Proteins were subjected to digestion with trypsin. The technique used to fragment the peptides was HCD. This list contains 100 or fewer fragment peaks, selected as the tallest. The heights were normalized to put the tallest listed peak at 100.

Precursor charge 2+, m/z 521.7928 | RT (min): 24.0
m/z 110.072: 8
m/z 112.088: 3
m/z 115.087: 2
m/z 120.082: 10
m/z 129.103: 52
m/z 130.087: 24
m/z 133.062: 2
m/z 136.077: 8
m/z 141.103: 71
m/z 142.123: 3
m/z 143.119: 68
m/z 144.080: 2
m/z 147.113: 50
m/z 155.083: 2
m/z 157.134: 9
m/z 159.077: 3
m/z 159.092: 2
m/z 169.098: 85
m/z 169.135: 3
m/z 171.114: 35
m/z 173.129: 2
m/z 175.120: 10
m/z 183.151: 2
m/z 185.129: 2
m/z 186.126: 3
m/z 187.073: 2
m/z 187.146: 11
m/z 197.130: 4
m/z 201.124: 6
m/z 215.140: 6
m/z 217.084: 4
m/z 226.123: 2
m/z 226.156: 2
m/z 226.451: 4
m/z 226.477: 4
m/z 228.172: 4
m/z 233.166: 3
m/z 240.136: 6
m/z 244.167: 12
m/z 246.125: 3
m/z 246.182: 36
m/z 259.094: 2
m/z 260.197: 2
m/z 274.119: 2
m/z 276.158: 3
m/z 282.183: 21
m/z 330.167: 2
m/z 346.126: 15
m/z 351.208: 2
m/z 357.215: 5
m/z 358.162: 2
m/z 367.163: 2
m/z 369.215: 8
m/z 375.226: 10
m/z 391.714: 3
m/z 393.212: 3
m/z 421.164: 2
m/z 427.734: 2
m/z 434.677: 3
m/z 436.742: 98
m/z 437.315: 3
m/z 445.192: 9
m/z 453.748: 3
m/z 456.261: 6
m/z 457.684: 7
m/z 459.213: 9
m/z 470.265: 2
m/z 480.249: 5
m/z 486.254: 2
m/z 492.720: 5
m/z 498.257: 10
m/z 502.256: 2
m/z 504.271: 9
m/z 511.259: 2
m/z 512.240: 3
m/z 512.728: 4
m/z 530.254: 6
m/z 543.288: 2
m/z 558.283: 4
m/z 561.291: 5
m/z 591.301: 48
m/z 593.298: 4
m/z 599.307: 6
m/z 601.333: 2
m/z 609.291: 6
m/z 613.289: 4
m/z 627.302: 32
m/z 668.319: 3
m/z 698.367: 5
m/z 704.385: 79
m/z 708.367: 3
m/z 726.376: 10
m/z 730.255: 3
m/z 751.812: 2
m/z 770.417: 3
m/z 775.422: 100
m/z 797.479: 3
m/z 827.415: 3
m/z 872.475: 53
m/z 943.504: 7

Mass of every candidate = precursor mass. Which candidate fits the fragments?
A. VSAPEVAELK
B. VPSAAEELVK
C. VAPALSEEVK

Answer: C
Series b and y, matched ions: 3 for A, 4 for B and 11 for C.

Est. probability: 0.99
Fragment annotation:
129.10 y(1)-18
130.09 y(1)-17
141.10 int. AP-28
143.12 a(2)
147.11 y(1)
157.13 int. AL-28
169.10 int. AP
171.11 b(2)
173.13 int. LS-28
185.13 int. AL
201.12 int. LS
217.08 int. SE
228.17 y(2)-18
240.14 int. APA
246.18 y(2)
259.09 int. EE
282.18 int. PAL
330.17 int. LSE
346.13 int. SEE
357.22 y(3)-18
358.16 int. EEV
369.22 int. PALS
375.23 y(3)
427.73 y(8)-18(2+)
436.74 y(8)(2+)
445.19 int. SEEV
459.21 int. LSEE
486.25 y(4)-18
498.26 int. PALSE
504.27 y(4)
591.30 y(5)
627.30 int. PALSEE
704.39 y(6)
775.42 y(7)
872.48 y(8)
943.50 y(9)